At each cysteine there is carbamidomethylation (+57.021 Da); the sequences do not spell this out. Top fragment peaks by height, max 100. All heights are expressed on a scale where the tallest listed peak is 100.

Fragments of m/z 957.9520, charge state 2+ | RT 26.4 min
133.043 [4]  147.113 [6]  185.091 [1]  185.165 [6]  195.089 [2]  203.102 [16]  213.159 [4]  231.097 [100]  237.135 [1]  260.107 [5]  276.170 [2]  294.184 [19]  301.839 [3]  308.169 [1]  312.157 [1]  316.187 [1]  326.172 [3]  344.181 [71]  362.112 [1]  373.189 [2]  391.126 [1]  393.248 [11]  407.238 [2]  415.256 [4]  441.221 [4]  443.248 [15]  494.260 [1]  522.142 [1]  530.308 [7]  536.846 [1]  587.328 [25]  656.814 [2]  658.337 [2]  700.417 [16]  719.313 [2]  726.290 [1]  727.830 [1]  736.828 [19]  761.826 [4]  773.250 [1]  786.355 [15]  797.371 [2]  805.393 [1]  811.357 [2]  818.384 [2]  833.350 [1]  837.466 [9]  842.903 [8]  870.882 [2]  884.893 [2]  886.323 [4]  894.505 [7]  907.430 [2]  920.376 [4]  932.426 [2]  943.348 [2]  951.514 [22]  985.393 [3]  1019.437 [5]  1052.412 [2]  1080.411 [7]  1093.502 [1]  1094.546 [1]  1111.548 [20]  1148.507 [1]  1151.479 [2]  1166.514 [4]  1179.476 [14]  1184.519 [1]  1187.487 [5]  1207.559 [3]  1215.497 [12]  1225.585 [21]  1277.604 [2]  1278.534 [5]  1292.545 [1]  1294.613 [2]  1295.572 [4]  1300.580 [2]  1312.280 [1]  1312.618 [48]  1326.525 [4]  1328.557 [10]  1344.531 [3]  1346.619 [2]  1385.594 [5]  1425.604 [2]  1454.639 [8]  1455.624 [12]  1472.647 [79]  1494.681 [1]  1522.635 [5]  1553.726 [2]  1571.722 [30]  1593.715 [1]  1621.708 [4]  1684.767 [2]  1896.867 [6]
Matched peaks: 147.113: y1 | 294.184: y2 | 393.248: y3 | 530.308: y4 | 587.328: y5 | 700.417: y6 | 837.466: y7 | 894.505: y8 | 951.514: y9 | 1111.548: y10 | 1225.585: y11 | 1312.618: y12 | 656.814: y12^2 | 1472.647: y13 | 736.828: y13^2 | 1571.722: y14 | 786.355: y14^2 | 842.903: y15^2 | 907.430: y16^2 | 231.097: b2 | 344.181: b3 | 443.248: b4 | 1215.497: b11 | 1328.557: b12 | 1385.594: b13 | 1522.635: b14 | 761.826: b14^2 | 1621.708: b15 | 811.357: b15^2 | 884.893: b16^2 | 276.170: y2-18 | 1294.613: y12-18 | 1295.572: y12-17 | 1454.639: y13-18 | 1455.624: y13-17 | 727.830: y13-18^2 | 1553.726: y14-18 | 326.172: b3-18 | 203.102: a2 | 316.187: a3 | 415.256: a4 | 1187.487: a11 | 1300.580: a12 | 1593.715: a15 | 185.165: int IV-28 | 195.089: int GH | 213.159: int IV | 237.135: int HV | 260.107: int VC | 308.169: int GHL | 362.112: int CSN | 373.189: int IVC | 407.238: int LGHV | 441.221: int GHVF | 522.142: int CSNC | 133.043: immonium C(cam)
Proposed sequence: TEIVCSNCGGHLGHVFK
Confidence in the match: confident
Alternatives: -
Modifications: only the fixed ones
Molecular formula: C81H127N25O25S2
Matched intensity: 86%
Bond coverage: 16 of 16
Protein match: Peptide-methionine (R)-S-oxide reductase (SMACR_06318, A0A8S9A182)
Protein positions: 160-176

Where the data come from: This sample is of Sordaria macrospora origin. enzyme=trypsin.